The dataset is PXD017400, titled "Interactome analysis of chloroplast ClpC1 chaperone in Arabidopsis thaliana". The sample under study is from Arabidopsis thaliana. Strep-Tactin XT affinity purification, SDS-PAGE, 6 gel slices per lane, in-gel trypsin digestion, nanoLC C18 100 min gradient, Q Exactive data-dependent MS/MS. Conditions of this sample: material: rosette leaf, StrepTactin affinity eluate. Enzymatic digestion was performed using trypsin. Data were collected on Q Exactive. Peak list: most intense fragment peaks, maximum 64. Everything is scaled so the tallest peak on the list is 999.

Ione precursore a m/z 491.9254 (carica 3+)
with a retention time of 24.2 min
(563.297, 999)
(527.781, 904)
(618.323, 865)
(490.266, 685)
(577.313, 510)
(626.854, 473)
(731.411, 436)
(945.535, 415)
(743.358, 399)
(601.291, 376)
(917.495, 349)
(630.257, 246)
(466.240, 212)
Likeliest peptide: IM[Oxidation]MHTLLQSDLR
Confidence: 0.50
Alternative assignments: IMM[Oxidation]HTLLQSDLR (confidence 0.40)
These differ only in where the modification sits.
Protein's organism: Arabidopsis thaliana | Neutral mass: 1472.754 Da
Peaks accounted for for the leading candidate: 490.266 is y4+; 618.323 is y5+; 731.411 is y6+; 945.535 is y8+; 743.358 is b6+; 601.291 is y5-NH3+